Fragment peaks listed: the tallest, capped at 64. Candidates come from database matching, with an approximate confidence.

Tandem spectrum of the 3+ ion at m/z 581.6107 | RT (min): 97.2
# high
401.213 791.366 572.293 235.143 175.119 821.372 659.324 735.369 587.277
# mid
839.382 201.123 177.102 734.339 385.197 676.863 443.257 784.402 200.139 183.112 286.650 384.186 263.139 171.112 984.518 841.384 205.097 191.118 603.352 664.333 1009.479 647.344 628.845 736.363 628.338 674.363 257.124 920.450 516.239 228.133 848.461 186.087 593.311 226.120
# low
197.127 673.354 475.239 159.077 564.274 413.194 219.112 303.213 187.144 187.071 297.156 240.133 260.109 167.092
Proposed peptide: AFGHPGAGGSIGFADPER 99%
Formula: C77H111N23O24
Precursor mass error: -4.0 ppm
Matched intensity: 56%
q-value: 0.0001
Protein match: Probable esterase (PA1047, Q9I4S7)
Protein positions: 343-360
Neutral mass: 1741.810 Da
Order not shown by the fragments: A1-F2, G3-H4, P5-S10, P16-E17
Fragment ions: 175.119 is y1+ +R, 401.213 is y3+ +PE, 516.239 is y4+ +D, 587.277 is y5+ +A, 734.339 is y6+ +F, 791.366 is y7+ +G, 219.112 is b2+ +AF, 413.194 is b4+ +GH, 839.382 is b10+, 1009.479 is b12+ +IG, 384.186 is y3-NH3+, 821.372 is b10-H2O+, 191.118 is a2+, 385.197 is a4+, 159.077 is internal-AD-CO, 171.112 is internal-IG, 177.102 is internal-FG-CO, 183.112 is internal-SI-H2O, 186.087 is internal-GAG, 187.071 is internal-AD, 201.123 is internal-SI, 205.097 is internal-FG, 226.120 is internal-PGA

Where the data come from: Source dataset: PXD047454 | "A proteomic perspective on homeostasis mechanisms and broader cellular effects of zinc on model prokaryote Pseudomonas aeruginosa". Sample species: Pseudomonas aeruginosa PAO1. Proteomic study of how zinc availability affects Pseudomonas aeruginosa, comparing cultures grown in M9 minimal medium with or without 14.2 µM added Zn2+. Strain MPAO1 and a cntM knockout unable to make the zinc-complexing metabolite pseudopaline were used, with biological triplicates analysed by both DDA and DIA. The peptides result from digestion with trypsin. The peptides were measured on Q Exactive.